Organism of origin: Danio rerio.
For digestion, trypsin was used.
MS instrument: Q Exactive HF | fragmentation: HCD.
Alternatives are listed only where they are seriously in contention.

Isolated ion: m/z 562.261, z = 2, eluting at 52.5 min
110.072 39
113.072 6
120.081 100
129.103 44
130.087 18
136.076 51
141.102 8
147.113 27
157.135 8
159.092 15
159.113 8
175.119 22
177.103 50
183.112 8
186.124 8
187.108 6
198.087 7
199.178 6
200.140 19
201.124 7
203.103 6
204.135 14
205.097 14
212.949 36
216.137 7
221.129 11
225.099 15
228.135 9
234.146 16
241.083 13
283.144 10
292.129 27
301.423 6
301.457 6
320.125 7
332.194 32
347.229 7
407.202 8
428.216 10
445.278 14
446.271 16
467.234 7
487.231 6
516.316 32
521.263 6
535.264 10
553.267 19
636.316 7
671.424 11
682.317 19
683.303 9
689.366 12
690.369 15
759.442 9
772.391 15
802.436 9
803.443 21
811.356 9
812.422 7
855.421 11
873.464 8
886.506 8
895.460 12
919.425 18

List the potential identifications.
GFM(ox)DFYISK
P(correct): 99%

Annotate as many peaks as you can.
immonium F: 120.081
y1-H2O: 129.103
y1-NH3: 130.087
immonium Y: 136.076
y1: 147.113
a2: 177.103
b2: 205.097
y2-H2O: 216.137
y2: 234.146
y3: 347.229
y6: 772.391
y7-CH4SO: 855.421
y7: 919.425
Probably mixed in: HSLSQEENGSVAIGAGK (3+, m/z 561.95): y2 204.135, b2 225.099, y4 332.194, y5 445.278, y6 516.316, b6 682.317, y9 759.442, b7 811.356